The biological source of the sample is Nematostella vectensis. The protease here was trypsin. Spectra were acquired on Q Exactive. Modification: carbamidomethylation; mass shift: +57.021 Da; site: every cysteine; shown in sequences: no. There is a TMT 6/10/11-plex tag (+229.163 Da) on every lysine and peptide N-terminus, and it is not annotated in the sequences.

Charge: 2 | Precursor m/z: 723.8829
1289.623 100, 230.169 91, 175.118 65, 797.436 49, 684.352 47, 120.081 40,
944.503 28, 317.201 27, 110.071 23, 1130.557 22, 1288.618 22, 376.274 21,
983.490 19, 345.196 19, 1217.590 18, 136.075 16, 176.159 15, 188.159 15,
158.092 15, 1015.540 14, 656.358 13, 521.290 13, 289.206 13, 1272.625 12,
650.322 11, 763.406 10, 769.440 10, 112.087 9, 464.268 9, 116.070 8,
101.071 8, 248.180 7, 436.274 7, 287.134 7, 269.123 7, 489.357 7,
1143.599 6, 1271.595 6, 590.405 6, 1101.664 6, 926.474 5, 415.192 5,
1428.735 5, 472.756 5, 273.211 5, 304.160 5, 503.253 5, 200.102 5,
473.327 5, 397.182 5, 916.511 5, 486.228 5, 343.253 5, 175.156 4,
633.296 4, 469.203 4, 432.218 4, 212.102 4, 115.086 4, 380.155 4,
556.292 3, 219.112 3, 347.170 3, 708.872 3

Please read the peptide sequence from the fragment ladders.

The uncharged mass of the precursor at m/z 723.8829 (2+) is 1445.751 Da.

y series, read from the C-terminus, beginning at water plus a proton (19.018):
y1 175.118: +156.100 = R
y2 304.160: +129.042 = E
y3 432.218: +128.058 = Q
y4 503.253: +71.035 = A
y5 650.322: +147.069 = F
y6 763.406: +113.084 = L/I
y7 926.474: +163.068 = Y
y8 983.490: +57.016 = G
y9 1130.557: +147.067 = F
Subtract the last y ion from the whole peptide (MH+): 316.20 = S with the terminal +229.16

The b series is read from the N-terminus and starts from a proton (1.007):
b1 317.201: +316.194 = S with the terminal +229.16
b2 464.268: +147.067 = F
b3 521.290: +57.022 = G
b4 684.352: +163.062 = Y
b5 797.436: +113.084 = L/I
b6 944.503: +147.067 = F
b7 1015.540: +71.037 = A
b8 1143.599: +128.059 = Q
From: last b ion; to: whole peptide (MH+ - H2O); difference: 285.15 = a gap that could be E + R, or V + W

SFGYIFAQER, calculated mass 1445.751 Da, is the peptide that was matched. Note that the steps do not separate L from I.

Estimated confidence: high, 99%
Peak assignments: 101.071 is Imm-Q, 112.087 is Imm-R-NH3, 120.081 is Imm-F, 136.075 is Imm-Y, 158.092 is y(1)-NH3, 175.118 is y(1), 200.102 is int AQ, 219.112 is int FA, 230.169 is cleaved tag, 287.134 is y(2)-NH3, 289.206 is a(1), 304.160 is y(2), 317.201 is b(1), 347.170 is int FAQ, 415.192 is y(3)-NH3, 432.218 is y(3), 436.274 is a(2), 464.268 is b(2), 486.228 is y(4)-NH3, 503.253 is y(4), 521.290 is b(3), 633.296 is y(5)-NH3, 650.322 is y(5), 656.358 is a(4), 684.352 is b(4), 763.406 is y(6), 769.440 is a(5), 797.436 is b(5), 916.511 is a(6), 926.474 is y(7), 944.503 is b(6), 983.490 is y(8), 1015.540 is b(7), 1130.557 is y(9), 1143.599 is b(8)